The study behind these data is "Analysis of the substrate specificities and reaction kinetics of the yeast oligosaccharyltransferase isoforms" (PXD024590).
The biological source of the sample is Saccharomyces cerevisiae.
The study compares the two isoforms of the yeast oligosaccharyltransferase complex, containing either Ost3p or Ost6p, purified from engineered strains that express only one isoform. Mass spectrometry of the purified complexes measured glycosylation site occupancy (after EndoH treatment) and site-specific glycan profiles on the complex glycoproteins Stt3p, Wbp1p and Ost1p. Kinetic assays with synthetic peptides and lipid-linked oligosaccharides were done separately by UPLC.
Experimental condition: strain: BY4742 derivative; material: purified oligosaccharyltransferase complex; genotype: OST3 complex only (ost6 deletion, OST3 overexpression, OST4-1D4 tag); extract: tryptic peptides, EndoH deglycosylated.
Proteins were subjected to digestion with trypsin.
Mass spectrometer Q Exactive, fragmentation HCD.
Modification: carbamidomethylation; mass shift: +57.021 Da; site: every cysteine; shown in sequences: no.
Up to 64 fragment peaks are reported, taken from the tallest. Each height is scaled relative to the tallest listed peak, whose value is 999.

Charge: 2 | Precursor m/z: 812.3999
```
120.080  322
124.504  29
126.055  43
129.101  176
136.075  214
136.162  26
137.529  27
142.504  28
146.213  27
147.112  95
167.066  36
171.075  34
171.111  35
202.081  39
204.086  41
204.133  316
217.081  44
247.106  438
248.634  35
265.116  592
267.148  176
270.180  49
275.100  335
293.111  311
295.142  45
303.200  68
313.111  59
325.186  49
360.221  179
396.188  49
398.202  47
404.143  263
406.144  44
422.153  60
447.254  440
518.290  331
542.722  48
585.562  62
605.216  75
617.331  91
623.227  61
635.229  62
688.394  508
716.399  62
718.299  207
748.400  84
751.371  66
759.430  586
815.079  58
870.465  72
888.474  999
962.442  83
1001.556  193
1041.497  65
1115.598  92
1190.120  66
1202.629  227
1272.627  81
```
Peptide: EYESNIEAGLASGVGK (confident, 99%)
Calculated mass: 1622.7788 Da
Mass error: +4.0 ppm
Share of listed intensity explained: 73%
Backbone bonds with an ion: 13 of 15
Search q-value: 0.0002
Protein: Bud site selection protein 9 (BUD9, P53226)
Residues: 387-402
Protein's organism: Saccharomyces cerevisiae
Observed mass: 1622.785 Da
Assignments:
- 888.474: y10
- 265.116: a2
- 759.430: y9
- 688.394: y8
- 447.254: y5
- 275.100: b2-H2O
- 518.290: y6
- 204.133: y2
- 293.111: b2
- 404.143: b3-H2O
- 1202.629: y13
- 136.075: Y immonium
- 718.299: b6-H2O
- 1001.556: y11
- 360.221: y4
- 129.101: y1-H2O
- 147.112: y1
- 1115.598: y12
- 605.216: b5-H2O
- 870.465: y10-H2O
- 303.200: y3
- 623.227: b5
- 422.153: b3
- 217.081: int ES
- 202.081: int SN
- 171.111: int GL